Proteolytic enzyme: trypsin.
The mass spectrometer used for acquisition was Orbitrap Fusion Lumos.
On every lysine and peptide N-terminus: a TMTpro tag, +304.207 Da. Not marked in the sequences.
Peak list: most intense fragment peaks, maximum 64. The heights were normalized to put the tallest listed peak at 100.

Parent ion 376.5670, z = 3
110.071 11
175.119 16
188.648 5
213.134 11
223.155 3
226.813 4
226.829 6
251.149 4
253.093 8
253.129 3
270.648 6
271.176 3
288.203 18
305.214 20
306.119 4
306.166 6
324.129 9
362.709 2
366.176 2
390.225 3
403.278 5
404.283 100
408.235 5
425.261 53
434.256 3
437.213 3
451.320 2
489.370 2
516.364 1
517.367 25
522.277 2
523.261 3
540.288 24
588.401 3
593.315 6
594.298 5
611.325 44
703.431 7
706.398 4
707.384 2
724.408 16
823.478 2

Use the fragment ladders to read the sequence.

The precursor's neutral mass is 1126.679 Da, given m/z 376.5670 and charge 3+.

Reading from the C-terminal end, the y series starts at water plus a proton (19.018):
y1 175.119: +156.101 = R
y2 288.203: +113.084 = L/I
y3 425.261: +137.058 = H
y4 540.288: +115.027 = D
y5 611.325: +71.037 = A
y6 724.408: +113.083 = L/I
The gap from the last y ion to the whole peptide (MH+) is 403.28, which corresponds to V with the terminal +304.21

b ladder (N-terminus first), start = proton (1.007):
b1 404.283: +403.276 = V with the terminal +304.21
b2 517.367: +113.084 = L/I
b3 588.401: +71.034 = A
b4 703.431: +115.030 = D
From the final b ion to the whole peptide (MH+ minus water): 406.24 = unidentified residues

The matching sequence is VIADHIR, which has a calculated mass of 1126.678 Da. The masses do not tell L from I, so that choice is not read from the ladders.

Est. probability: 99%
Peak identities: 110.071 H immonium | 175.119 y1 | 213.134 y3++ | 223.155 int. HI-CO | 251.149 int. HI | 253.093 int. DH | 270.648 y4++ | 271.176 y2-NH3 | 288.203 y2 | 305.214 whole tag | 306.166 y5++ | 324.129 int. ADH | 362.709 y6++ | 366.176 int. DHI | 404.283 b1 | 408.235 y3-NH3 | 425.261 y3 | 437.213 int. IADH | 489.370 a2 | 517.367 b2 | 522.277 y4-H2O | 523.261 y4-NH3 | 540.288 y4 | 588.401 b3 | 593.315 y5-H2O | 594.298 y5-NH3 | 611.325 y5 | 703.431 b4 | 706.398 y6-H2O | 707.384 y6-NH3 | 724.408 y6